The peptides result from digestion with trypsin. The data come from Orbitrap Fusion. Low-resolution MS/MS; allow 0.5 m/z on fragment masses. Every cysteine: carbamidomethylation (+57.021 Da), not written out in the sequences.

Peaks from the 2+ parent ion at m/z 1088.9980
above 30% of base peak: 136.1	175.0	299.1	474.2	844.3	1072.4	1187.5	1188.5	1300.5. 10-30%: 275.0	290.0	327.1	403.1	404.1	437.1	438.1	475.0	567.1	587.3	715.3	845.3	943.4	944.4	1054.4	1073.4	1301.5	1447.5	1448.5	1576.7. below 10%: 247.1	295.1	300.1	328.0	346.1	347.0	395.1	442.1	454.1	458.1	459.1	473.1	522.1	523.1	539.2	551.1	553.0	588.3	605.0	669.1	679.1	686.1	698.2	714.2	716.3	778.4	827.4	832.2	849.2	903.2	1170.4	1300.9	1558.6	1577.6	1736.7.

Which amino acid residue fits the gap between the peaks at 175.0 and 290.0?
The residue matching the gap of 115.0 is aspartate (D), residue mass 115.0.

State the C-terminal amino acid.
R = arginine.

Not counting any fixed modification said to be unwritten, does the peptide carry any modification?
Negative.

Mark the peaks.
y1+ +R = 175.0, y2+ +D = 290.0, y3+ +I = 403.1, y4+ +A = 474.2, y5+ +I = 587.3, y6+ +Q = 715.3, y7+ +E = 844.3, y8+ +V = 943.4, y9+ +E = 1072.4, y10+ +D = 1187.5, y11+ +I = 1300.5, y12+ +F = 1447.5, y13+ +E = 1576.7, y14+ +C = 1736.7, b2+ +YY = 327.1, y6-NH3+ = 698.2, y7-NH3+ = 827.4, y9-H2O+ = 1054.4, y10-NH3+ = 1170.4, y13-H2O+ = 1558.6, a2+ = 299.1, a7+ = 849.2, y4+ M+1 = 475.0, y5+ M+1 = 588.3, y6+ M+1 = 716.3, y7+ M+1 = 845.3, y8+ M+1 = 944.4, y9+ M+1 = 1073.4, y10+ M+1 = 1188.5, y12+ M+1 = 1448.5, y13+ M+1 = 1577.6

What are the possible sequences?
YYGGCEFIDEVEQIAIDR
P(correct): 99%

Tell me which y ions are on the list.
y1, y2, y3, y4, y5, y6, y7, y8, y9, y10, y11, y12, y13 and y14.